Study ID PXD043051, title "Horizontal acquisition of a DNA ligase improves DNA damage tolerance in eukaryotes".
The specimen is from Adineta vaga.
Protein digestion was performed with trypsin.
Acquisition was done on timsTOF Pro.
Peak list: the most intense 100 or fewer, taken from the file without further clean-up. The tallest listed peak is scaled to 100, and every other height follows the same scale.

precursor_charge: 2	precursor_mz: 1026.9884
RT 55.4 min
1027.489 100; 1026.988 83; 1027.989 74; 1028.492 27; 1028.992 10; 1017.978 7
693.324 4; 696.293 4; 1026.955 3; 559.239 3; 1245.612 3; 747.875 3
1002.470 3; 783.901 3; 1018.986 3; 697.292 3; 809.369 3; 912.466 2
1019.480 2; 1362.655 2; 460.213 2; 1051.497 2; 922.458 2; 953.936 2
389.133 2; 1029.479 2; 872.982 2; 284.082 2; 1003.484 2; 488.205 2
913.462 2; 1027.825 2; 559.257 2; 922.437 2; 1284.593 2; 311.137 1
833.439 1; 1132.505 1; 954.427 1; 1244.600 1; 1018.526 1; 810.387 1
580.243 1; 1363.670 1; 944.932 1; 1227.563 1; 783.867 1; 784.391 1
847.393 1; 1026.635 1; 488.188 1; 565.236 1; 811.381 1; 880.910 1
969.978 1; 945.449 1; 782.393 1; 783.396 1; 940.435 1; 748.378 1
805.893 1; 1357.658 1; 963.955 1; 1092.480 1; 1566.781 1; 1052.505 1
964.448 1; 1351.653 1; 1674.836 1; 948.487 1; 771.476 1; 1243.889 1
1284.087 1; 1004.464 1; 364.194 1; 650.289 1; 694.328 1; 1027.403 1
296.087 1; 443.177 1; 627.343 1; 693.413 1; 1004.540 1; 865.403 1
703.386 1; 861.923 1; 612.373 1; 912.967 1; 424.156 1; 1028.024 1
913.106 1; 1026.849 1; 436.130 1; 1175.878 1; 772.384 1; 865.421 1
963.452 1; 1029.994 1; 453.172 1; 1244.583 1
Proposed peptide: DDTGVAHILEHTALC[Carbamidomethyl]GSEK
Confidence: 0.99
Other candidates: none
Formula: C85H137N25O32S; Monoisotopic mass: 2051.9582 Da; Matched intensity: 77%; Order not fixed by the main ion series: D1-G4, T12-A13, C15-E18
Assignments:
  1027.49 parent++ iso1
  1026.99 parent++
  1027.99 parent++ iso2
  1028.49 parent++ iso3
  1017.98 parent-H2O++
  693.32 y6
  696.29 b7
  559.24 b6
  747.88 y13++
  1002.47 y9
  697.29 b7 iso1
  809.37 b8
  1051.50 b10
  922.46 b9
  953.94 b18++
  389.13 b4
  488.21 b5
  1244.60 y11
  580.24 y5
  944.93 b18-H2O++
  1227.56 y11-NH3
  847.39 y8-H2O
  783.40 y14++
  748.38 y13++ iso1
  1357.66 y12
  1052.51 b10 iso1
  694.33 y6 iso1
  865.40 y8